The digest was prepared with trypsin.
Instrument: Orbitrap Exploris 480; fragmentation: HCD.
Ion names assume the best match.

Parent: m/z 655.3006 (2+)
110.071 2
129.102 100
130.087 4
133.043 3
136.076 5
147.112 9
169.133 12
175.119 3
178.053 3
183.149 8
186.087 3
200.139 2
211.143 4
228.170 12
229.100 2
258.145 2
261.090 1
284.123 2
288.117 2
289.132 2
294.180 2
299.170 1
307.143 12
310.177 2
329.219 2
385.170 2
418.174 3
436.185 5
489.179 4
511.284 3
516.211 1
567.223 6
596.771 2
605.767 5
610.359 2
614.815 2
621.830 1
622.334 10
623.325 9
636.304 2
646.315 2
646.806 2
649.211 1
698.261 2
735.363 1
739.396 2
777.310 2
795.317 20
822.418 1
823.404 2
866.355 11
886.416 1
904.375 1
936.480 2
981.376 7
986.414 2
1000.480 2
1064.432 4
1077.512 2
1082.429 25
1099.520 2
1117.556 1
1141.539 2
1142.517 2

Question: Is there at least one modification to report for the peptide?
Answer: Yes; carbamidomethylation on C10.

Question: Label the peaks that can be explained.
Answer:
y1 +K: 147.112
y2 +C(cam): 307.143
y3 +E: 436.185
y4 +M: 567.223
y5 +M: 698.261
y6 +P: 795.317
y7 +A: 866.355
y8 +D: 981.376
y9 +T: 1082.429
y10^2 +K: 605.767
b2 +VK: 228.170
b3 +T: 329.219
b5^2 +DA: 258.145
y1-H2O: 129.102
y1-NH3: 130.087
y2-H2O: 289.132
y3-H2O: 418.174
y6-H2O: 777.310
b2-NH3: 211.143
internal DAP: 284.123
internal TDA: 288.117
internal TDAP: 385.170
internal PMME: 489.179
internal PMMEC(cam): 649.211
immonium C(cam): 133.043

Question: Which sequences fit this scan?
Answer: VKTDAPMMEC(cam)K (99%)